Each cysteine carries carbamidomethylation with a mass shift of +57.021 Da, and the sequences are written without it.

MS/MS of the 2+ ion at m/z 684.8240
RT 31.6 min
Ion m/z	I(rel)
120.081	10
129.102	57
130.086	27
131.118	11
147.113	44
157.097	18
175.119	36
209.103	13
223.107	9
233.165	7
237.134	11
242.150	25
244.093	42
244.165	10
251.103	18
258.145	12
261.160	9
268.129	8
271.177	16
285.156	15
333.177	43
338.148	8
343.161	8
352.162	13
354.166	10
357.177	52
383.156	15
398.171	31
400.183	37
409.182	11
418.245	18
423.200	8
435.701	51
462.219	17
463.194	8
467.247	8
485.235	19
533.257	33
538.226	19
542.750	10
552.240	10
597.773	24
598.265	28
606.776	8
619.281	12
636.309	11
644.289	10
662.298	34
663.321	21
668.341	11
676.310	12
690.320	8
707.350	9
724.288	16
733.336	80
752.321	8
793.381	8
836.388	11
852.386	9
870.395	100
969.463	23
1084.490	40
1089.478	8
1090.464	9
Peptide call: [Carbamyl]-LQDVHAEAEGEK, 99%
Molecular formula: C56H89N17O23
Monoisotopic mass: 1367.6317 Da
Share of listed intensity explained: 71%
Bonds covered: 10 of 11
Measured neutral mass: 1367.633 Da
Ions assigned:
870.395 y8
733.336 y7
129.102 a1
435.701 y8^2+
147.113 y1
333.177 y3
244.093 int(QD)
1084.490 y10
400.183 b3
662.298 y6
533.257 y5
598.265 y11-NH3^2+
130.086 y1-NH3
597.773 y11-H2O^2+
969.463 y9
485.235 y9^2+
157.097 b1
462.219 y4
383.156 b3-NH3
285.156 b2
352.162 int(DVH)
209.103 int(HA)
676.310 precursor-NH3^2+
258.145 y2-H2O
619.281 b5-NH3
836.388 b7
409.182 int(HAEA)
636.309 b5
237.134 int(VH)
644.289 y6-H2O
542.750 y10^2+
707.350 b6
852.386 y8-H2O
338.148 int(HAE)
343.161 int(QDV)
606.776 y11^2+
690.320 b6-NH3
423.200 int(DVHA)
268.129 b2-NH3

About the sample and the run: The sample was taken from Homo sapiens. Sample conditions: clinical group: histologically normal; time: adult; material: CD4+ T cells; extract: basic reversed-phase peptide fractionation; method: basic reversed-phase fractionation, LTQ Orbitrap Elite; fraction: 06. Peptides were generated by digestion with trypsin. The experiment used HCD for fragmentation.